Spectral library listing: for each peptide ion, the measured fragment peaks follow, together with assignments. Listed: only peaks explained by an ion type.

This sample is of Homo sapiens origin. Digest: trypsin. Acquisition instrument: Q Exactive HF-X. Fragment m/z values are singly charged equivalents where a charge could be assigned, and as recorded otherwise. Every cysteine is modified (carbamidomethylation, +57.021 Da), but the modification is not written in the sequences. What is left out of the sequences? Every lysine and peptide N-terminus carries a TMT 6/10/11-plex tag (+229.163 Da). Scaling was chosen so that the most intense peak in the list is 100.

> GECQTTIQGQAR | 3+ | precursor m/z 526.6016
BEGIN PEAKS
MZ:101.071 i:32.7 annotation:Imm-Q
MZ:102.055 i:22.2 annotation:Imm-E
MZ:112.087 i:10.4 annotation:Imm-R-NH3
MZ:133.043 i:15.4 annotation:Imm-C(cam)
MZ:158.093 i:23.0 annotation:y1-NH3
MZ:175.120 i:87.5 annotation:y1
MZ:229.130 i:14.4 annotation:y2-NH3
MZ:230.171 i:100.0 annotation:tag ion
MZ:246.157 i:11.0 annotation:y2
MZ:287.193 i:15.7 annotation:b1
MZ:388.240 i:16.8 annotation:a2
MZ:416.235 i:58.0 annotation:b2
MZ:431.237 i:59.8 annotation:y4
MZ:542.269 i:24.0 annotation:y5-NH3
MZ:548.271 i:17.9 annotation:a3
MZ:558.262 i:7.6 annotation:b3-H2O
MZ:559.296 i:80.0 annotation:y5
MZ:576.267 i:36.1 annotation:b3
MZ:672.381 i:49.3 annotation:y6
MZ:676.331 i:16.3 annotation:a4
MZ:704.326 i:34.3 annotation:b4
MZ:773.429 i:26.3 annotation:y7
MZ:787.365 i:19.1 annotation:b5-H2O
MZ:874.479 i:8.9 annotation:y8
MZ:888.410 i:23.6 annotation:b6-H2O
END PEAKS
Certainty: 99%

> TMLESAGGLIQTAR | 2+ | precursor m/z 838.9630
BEGIN PEAKS
MZ:101.071 i:6.9 annotation:Imm-Q
MZ:112.087 i:5.3 annotation:Imm-R-NH3
MZ:158.093 i:11.1 annotation:y1-NH3
MZ:175.119 i:45.1 annotation:y1
MZ:229.130 i:4.5 annotation:y2-NH3
MZ:230.171 i:100.0 annotation:tag ion
MZ:246.157 i:6.3 annotation:y2
MZ:303.224 i:17.5 annotation:a1
MZ:330.178 i:5.1 annotation:y3-NH3
MZ:331.219 i:41.1 annotation:b1
MZ:347.204 i:4.6 annotation:y3
MZ:434.264 i:9.7 annotation:a2
MZ:458.237 i:4.6 annotation:y4-NH3
MZ:462.259 i:24.1 annotation:b2
MZ:475.263 i:4.7 annotation:y4
MZ:547.349 i:7.8 annotation:a3
MZ:575.344 i:16.5 annotation:b3
MZ:676.392 i:4.0 annotation:a4
MZ:704.387 i:19.0 annotation:b4
MZ:773.407 i:5.2 annotation:b5-H2O
MZ:791.419 i:10.2 annotation:b5
MZ:815.475 i:7.9 annotation:y8
MZ:973.545 i:8.2 annotation:y10
MZ:976.499 i:10.5 annotation:b8
MZ:1102.588 i:16.4 annotation:y11
END PEAKS
Certainty: 99%